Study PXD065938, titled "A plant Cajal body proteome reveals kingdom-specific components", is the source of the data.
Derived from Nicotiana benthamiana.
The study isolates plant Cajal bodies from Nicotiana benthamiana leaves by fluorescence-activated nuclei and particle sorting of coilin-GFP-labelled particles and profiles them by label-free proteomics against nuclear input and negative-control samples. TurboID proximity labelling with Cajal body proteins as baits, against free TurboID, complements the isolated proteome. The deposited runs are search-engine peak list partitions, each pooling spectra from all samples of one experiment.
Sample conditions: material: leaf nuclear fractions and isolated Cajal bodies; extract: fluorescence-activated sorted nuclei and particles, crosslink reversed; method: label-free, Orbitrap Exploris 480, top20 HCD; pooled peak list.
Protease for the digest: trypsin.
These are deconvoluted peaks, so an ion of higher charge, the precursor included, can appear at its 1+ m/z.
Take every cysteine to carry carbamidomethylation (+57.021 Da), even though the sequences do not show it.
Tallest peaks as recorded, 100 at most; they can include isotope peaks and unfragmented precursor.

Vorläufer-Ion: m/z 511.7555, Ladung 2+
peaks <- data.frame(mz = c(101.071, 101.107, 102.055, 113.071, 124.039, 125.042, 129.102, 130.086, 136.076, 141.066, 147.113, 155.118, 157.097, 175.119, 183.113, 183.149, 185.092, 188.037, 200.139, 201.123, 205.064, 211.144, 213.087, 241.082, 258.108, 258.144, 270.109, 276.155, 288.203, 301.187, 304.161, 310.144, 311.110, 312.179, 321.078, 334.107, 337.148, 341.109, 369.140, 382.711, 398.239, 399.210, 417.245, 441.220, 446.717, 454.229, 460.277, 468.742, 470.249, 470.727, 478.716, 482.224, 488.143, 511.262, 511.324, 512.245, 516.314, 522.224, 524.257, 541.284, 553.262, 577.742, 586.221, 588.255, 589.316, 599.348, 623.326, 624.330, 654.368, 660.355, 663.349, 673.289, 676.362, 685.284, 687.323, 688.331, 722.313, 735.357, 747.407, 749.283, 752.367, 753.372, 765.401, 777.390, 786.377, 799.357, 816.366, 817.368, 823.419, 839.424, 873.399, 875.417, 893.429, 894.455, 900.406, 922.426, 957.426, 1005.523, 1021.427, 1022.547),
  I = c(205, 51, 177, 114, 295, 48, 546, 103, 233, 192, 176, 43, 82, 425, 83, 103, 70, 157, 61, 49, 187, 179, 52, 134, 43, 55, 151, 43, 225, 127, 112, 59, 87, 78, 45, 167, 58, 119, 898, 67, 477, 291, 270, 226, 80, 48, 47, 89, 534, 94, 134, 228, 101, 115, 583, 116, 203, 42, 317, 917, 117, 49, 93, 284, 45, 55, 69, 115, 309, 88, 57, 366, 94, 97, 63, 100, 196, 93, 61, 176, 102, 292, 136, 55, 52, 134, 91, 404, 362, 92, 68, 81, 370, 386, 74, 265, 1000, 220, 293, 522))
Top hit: [Gln->pyro-Glu]-QEQLAASHR
Reliability: secure
Modified residues: cyclisation to pyroglutamate on the N-terminus
Monoisotopic mass: 1021.4941 Da
Matched intensity: 27%
Bond coverage: 7 of 8
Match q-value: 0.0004
Assignments: 101.071 is imm. Q | 102.055 is imm. E | 175.119 is y1 | 213.087 is a2 | 241.082 is b2 | 312.179 is y2 | 369.140 is b3 | 382.711 is y7-18^2+ | 399.210 is y3 | 454.229 is a4 | 470.249 is y4 | 482.224 is b4 | 524.257 is y5-17 | 541.284 is y5 | 553.262 is b5 | 654.368 is y6 | 765.401 is y7-17